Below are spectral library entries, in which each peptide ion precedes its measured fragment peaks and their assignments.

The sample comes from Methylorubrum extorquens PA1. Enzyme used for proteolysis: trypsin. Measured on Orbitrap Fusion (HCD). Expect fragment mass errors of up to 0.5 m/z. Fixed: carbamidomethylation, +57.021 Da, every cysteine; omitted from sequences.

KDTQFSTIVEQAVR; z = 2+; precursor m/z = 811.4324
128.1	11	?
129.3	24	?
143.1	15	?
171.2	18	?
185.1	13	?
200.2	11	?
217.2	18	?
243.1	16	?
244.3	12	b2
330.1	44	?
345.1	14	b3 or y3
357.6	10	?
368.1	12	?
375.1	10	?
383.1	19	?
401.2	44	?
414.2	11	?
423.1	17	?
456.1	16	?
472.3	11	?
473.4	13	y4 or b4
500.2	17	?
510.6	21	?
562.3	23	?
602.5	19	y5
603.4	14	?
616.9	12	?
618.7	11	?
627.5	12	?
694.0	11	?
699.7	10	?
700.6	15	?
701.5	31	y6
707.7	11	?
708.5	21	?
710.7	10	?
717.4	12	?
768.4	11	?
780.0	11	?
793.5	26	?
794.4	15	?
802.5	20	prec-H2O++
803.2	32	?
804.1	13	?
814.3	45	?
828.4	13	?
860.6	12	?
861.6	12	?
868.7	13	?
902.0	11	?
915.6	24	y8
921.5	16	b8
932.7	20	?
1002.7	37	y9
1005.6	16	?
1006.6	25	?
1026.4	14	?
1059.4	19	?
1117.7	17	?
1123.6	100	?
1149.7	37	y10
1150.8	12	y10 M+1
1277.7	13	y11 or b11
1379.7	19	?
How sure: 99%

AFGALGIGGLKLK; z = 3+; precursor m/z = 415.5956
120.1	100	immonium F
121.2	5	?
127.2	4	?
129.2	28	y1-H2O
130.1	12	?
136.2	7	?
143.2	11	?
147.1	11	y1
157.1	6	?
171.2	7	?
175.1	6	?
191.2	48	a2
197.1	11	?
199.2	6	?
205.2	7	?
219.1	11	b2
227.1	8	?
242.1	11	y2-H2O
249.1	8	?
252.2	4	?
260.1	9	y2
262.2	5	?
267.1	7	?
271.2	6	?
276.1	11	b3
284.0	4	?
299.1	13	?
336.1	6	?
345.3	11	?
355.3	4	?
356.1	4	?
362.0	6	?
363.2	9	?
367.3	5	?
369.5	5	?
370.3	7	y3-H2O
371.3	6	?
375.9	4	?
380.1	19	?
381.1	4	?
384.3	6	?
388.3	7	y3
393.3	8	y8++
397.2	9	?
398.2	8	?
401.1	4	?
412.4	4	?
441.4	4	?
450.3	4	?
451.3	5	?
461.0	5	?
469.3	11	?
479.4	5	?
488.4	10	?
501.4	6	y4
512.2	4	?
558.4	7	y5
615.5	41	y6
616.5	15	y6 M+1
695.4	8	?
728.5	5	y7
785.5	24	y8
786.6	14	y8 M+1
808.5	4	?
How sure: 99%

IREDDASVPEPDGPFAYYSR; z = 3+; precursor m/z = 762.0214
199.2	32	?
213.0	8	?
227.1	29	?
228.0	6	?
260.2	6	?
270.3	7	b2
287.2	5	?
385.3	7	?
402.2	6	?
411.3	9	?
425.3	10	y3
452.3	10	y7++
484.2	6	?
522.0	9	?
567.1	6	?
568.3	6	?
578.0	17	y10-H2O++
587.0	100	y10++
587.8	13	?
588.6	11	?
602.6	9	?
642.5	6	?
655.3	11	?
659.4	17	y5
660.2	6	y5 M+1
673.6	6	?
686.1	18	?
687.0	8	?
689.4	7	?
691.0	13	y12-H2O++
700.1	27	y12++
705.8	6	?
731.2	11	?
740.8	6	?
742.9	6	?
745.1	12	?
752.8	7	?
753.9	11	?
757.2	6	?
769.5	30	b7-H2O
770.6	5	b7-H2O M+1
787.4	13	b7
788.3	6	?
852.6	6	?
858.5	31	a8
859.5	7	?
863.4	7	?
869.5	6	b8-NH3
886.6	49	?
887.5	22	?
893.0	6	?
927.4	9	?
960.5	31	y8
961.6	16	y8 M+1
999.8	8	?
1020.6	5	?
1075.6	5	y9
1076.5	7	?
1085.5	7	?
1112.6	9	b10
1113.6	9	?
1172.6	24	y10
1173.6	19	y10 M+1
1174.3	8	?
How sure: 99%

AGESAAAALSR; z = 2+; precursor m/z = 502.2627
129.2	27	b2
130.1	7	?
159.1	7	?
171.2	5	?
175.1	7	y1
183.1	5	?
187.1	15	?
195.1	6	?
199.2	6	?
201.1	6	?
212.2	7	?
214.1	4	?
217.1	9	?
224.1	7	?
230.2	11	a3
243.0	4	?
245.1	5	y2-NH3
256.1	5	?
258.1	16	b3
262.1	10	y2
269.1	7	?
270.2	5	?
274.0	8	?
282.2	4	?
283.0	4	?
295.2	4	?
299.2	5	?
300.0	4	?
301.1	5	?
313.1	4	?
314.1	4	?
327.2	11	b4-H2O
341.2	8	?
345.1	7	b4
353.1	7	?
370.2	6	?
371.1	7	?
375.2	13	y3
380.2	5	?
398.1	8	b5-H2O
411.2	3	?
412.1	5	?
416.0	8	b5
424.1	4	?
429.2	5	?
446.2	38	y4
457.7	4	?
469.1	8	b6-H2O
487.2	4	b6
488.2	4	?
493.8	6	?
517.3	67	y5
518.2	10	y5 M+1
540.4	4	?
558.3	3	b7
574.3	3	?
588.4	100	y6
589.4	18	y6 M+1
646.4	5	?
659.4	47	y7
660.6	8	y7 M+1
746.5	61	y8
747.6	12	y8 M+1
932.6	5	?
How sure: 99%

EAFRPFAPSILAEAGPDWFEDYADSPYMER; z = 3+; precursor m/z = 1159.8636
172.8	24	?
201.2	24	b2
304.2	46	y2
353.1	23	?
401.1	33	?
411.5	32	?
414.3	33	?
434.2	23	?
435.3	30	y3
485.3	25	?
505.4	29	?
511.3	23	?
549.9	70	?
557.9	25	?
559.0	64	b10++
606.6	24	b11-H2O++
615.3	30	b11++
616.1	53	?
627.6	23	?
642.2	37	?
651.1	100	b12++
669.6	31	?
692.7	27	?
695.5	98	y5
696.3	26	y5 M+1
715.7	88	b13++
782.4	92	y6
787.4	30	?
792.6	65	?
794.5	23	?
802.1	60	?
810.7	26	?
819.5	31	b7
891.1	32	?
897.4	67	y7
898.4	31	y7 M+1
925.5	26	?
926.6	24	?
961.1	43	y15++
968.6	40	y8
1043.4	90	?
1044.4	40	?
1094.6	31	?
1102.3	26	?
1115.4	25	?
1116.7	51	b10 or b20++
1117.6	44	?
1118.8	55	?
1131.6	34	y9
1132.5	24	y9 M+1
1134.9	23	?
1143.4	28	?
1145.3	60	?
1146.2	36	?
1147.1	42	?
1155.6	85	?
1156.8	32	?
1246.5	35	y10
1300.9	26	b12
1430.0	26	b13
1501.9	27	?
1522.7	28	y12
1557.8	28	b15
1559.0	24	b15 M+1
How sure: 99%